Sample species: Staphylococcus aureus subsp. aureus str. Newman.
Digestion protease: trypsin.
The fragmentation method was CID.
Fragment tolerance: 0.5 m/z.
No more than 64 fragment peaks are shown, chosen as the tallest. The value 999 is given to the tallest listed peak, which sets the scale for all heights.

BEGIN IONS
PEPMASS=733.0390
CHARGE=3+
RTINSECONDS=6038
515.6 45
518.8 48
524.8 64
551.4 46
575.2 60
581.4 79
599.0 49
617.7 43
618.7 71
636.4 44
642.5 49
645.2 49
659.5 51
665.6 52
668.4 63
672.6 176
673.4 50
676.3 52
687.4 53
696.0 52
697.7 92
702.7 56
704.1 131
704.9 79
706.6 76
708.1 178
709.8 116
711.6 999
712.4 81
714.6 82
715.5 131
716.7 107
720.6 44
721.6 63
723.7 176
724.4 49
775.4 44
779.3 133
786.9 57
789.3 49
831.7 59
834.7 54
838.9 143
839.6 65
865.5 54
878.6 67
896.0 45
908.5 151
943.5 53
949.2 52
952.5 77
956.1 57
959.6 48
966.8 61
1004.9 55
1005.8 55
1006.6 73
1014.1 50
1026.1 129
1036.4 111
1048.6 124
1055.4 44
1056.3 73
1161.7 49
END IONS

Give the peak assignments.
779.3,y6
908.5,y7 +E
1036.4,y8 +Q
711.6,y12++
775.4,b7
1048.6,b10 +DSA
1161.7,b11 +L
709.8,b13++ +QE
1026.1,b18++

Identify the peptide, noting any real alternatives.
GIIFKDTDSALQENEELFK, probability 0.99